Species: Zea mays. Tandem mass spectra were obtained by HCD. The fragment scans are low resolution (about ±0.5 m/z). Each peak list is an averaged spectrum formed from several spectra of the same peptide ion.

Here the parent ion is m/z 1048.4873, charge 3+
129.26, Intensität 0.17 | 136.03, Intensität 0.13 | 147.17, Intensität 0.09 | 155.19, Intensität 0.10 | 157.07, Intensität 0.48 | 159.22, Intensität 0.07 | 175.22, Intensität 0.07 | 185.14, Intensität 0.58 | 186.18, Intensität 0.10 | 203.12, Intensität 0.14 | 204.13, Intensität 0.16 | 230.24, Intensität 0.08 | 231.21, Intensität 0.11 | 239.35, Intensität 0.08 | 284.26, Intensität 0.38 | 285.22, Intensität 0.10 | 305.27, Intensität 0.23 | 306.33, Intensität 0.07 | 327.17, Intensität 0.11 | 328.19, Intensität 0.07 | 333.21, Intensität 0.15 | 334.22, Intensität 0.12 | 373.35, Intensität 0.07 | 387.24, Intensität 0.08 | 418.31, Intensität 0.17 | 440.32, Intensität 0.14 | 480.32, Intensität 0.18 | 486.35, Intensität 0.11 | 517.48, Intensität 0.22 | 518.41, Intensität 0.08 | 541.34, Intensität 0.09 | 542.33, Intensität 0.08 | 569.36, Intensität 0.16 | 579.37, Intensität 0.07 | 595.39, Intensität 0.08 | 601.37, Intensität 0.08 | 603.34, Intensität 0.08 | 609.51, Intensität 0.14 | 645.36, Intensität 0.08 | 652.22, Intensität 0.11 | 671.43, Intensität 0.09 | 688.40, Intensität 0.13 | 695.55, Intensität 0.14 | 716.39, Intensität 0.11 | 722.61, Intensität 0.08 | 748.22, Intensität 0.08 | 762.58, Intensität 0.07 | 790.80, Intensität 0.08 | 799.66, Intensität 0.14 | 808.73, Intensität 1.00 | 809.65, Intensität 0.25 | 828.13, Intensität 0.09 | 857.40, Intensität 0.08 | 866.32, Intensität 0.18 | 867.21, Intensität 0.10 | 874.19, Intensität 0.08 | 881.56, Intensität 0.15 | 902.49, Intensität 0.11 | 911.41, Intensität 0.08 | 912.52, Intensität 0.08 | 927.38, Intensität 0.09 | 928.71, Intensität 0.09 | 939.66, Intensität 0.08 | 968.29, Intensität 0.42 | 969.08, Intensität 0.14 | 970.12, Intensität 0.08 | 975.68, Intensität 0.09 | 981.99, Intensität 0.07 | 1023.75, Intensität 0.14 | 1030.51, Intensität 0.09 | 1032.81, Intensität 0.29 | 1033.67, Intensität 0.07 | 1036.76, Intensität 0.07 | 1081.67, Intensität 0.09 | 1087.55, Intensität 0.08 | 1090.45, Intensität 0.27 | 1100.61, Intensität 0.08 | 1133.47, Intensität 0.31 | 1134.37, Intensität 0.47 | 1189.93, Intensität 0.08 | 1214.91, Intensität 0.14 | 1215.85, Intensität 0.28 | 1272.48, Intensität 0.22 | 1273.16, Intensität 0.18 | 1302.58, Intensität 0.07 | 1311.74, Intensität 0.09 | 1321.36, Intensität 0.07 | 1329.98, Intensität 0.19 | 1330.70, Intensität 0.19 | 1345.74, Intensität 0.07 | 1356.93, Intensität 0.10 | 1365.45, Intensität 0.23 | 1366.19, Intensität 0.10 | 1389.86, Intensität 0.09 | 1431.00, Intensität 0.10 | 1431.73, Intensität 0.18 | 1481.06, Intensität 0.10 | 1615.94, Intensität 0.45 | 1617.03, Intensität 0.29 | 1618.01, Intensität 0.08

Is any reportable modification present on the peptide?
No modifications to list.

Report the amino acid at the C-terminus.
K, that is, lysine.

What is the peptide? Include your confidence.
AIVMADNYSDEGFDPESSQLREGDVLTGK, near certain

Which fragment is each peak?
808.73  y15++
185.14  b2
157.07  a2
1615.94  y15
968.29  y18++
284.26  b3
1133.47  y21++
1032.81  y19++
1617.03  y15 isotope
1215.85  y11
1090.45  y20++
305.27  y3
1365.45  y25++
1272.48  y23++
517.48  y5
1329.98  y24++
866.32  y16++
418.31  y4
129.26  y1-H2O
204.13  y2
799.66  y15-H2O++
1023.75  y19-H2O++
695.55  y13++
136.03  immonium Y
486.35  b5
1431.00  y26++
671.43  y7-H2O
1389.86  y13
147.17  y1
518.41  y5 isotope
601.37  b6
387.24  a4
1087.55  y10
939.66  y17++

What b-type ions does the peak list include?
b2, b3, b5 and b6.

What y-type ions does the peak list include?
y1, y2, y3, y4, y5, y10, y11, y13, y15, y16, y17, y18, y19, y20, y21, y23, y24, y25 and y26.

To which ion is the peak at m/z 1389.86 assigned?
The peak at m/z 1389.86 is the ion y13, which here means the last 13 residues (SSQLREGDVLTGK), charge 1+.

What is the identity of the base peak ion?
m/z 808.73 represents y15++, namely the last 15 residues (PESSQLREGDVLTGK), charge 2+.